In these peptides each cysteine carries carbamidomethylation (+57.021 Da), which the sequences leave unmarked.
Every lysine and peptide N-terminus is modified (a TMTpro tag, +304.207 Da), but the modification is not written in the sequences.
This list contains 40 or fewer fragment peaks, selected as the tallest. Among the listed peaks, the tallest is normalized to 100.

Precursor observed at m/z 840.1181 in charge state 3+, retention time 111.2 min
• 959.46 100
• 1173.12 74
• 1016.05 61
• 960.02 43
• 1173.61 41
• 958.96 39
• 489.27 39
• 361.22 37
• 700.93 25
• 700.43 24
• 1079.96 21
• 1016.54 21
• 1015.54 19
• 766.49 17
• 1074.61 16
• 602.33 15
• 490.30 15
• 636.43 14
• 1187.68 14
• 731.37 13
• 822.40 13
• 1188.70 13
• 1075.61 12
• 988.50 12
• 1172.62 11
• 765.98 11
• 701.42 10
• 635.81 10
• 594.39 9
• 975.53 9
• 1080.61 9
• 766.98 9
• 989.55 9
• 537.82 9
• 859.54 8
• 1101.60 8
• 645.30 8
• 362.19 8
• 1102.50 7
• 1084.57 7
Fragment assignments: 361.22 [y2 +WR], 489.27 [y3 +Q], 602.33 [y4 +L], 731.37 [y5 +E], 859.54 [y6 +Q], 988.50 [y7 +E], 1101.60 [y8 +L], 975.53 [b6], 1074.61 [b7 +V], 537.82 [b7++], 1187.68 [b8 +L], 594.39 [b8++], 645.30 [b9++ +T], 765.98 [b11++ +EL], 959.46 [b14++ +EQE], 1015.54 [b15++ +L], 1079.96 [b16++ +Q], 1172.62 [b17++ +W], 1084.57 [y8-NH3], 700.43 [b10-H2O++], 362.19 [y2 13C], 490.30 [y3 13C], 989.55 [y7 13C], 1075.61 [b7 13C], 1188.70 [b8 13C]
Candidate: ELLDAEVLTELEQELQWR, probability 0.99
Molecular formula: C106[13C]7H181N25[15N]2O37
Theoretical neutral mass: 2517.3287 Da
Precursor mass error: +1.5 ppm
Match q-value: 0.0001
From protein: Putative ATP-dependent helicase lhr (KY5_5887c, A0A291QHI9)
Protein positions: 932-949
Species: Streptomyces formicae
Observed mass: 2517.332 Da

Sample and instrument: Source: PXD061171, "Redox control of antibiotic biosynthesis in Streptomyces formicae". The biological material was derived from Streptomyces formicae. Sample conditions: material: whole-cell biomass; medium: SFM agar; time: 5 days growth. The protease here was trypsin. Acquisition: CID on Orbitrap Eclipse. The fragment scans are low resolution (about ±0.5 m/z).